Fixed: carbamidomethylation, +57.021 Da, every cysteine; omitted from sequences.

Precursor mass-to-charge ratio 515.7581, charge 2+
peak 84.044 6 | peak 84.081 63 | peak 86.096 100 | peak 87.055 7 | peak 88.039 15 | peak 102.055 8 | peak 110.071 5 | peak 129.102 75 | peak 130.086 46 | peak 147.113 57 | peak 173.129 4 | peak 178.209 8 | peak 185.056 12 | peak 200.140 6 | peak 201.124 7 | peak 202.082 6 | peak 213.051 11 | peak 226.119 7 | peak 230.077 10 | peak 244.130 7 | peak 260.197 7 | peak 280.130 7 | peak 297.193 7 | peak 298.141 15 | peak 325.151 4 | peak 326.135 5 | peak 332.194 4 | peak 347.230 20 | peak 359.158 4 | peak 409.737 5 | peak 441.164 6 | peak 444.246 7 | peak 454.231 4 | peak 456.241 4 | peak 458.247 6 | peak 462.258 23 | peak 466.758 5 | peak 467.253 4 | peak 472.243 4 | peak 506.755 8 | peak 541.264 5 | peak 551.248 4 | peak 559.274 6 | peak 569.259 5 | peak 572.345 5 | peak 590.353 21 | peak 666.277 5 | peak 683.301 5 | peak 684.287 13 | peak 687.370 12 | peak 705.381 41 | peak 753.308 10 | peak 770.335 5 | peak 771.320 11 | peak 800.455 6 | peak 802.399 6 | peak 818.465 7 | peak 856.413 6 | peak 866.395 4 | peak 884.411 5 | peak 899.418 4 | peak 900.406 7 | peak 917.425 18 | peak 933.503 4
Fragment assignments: -
Likeliest peptide: no confident match
Precursor neutral mass: 1029.502 Da

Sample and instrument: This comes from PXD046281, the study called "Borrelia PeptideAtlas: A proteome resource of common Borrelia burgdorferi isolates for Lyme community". Sample species: Borreliella burgdorferi. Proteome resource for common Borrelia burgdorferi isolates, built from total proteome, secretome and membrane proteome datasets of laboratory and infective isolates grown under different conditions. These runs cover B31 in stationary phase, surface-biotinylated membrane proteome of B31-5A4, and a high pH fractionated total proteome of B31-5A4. Experimental condition: run type: fraction series; strain: B31-5A4; extract: total proteome, high pH reversed-phase fractionation; fraction: fraction 5.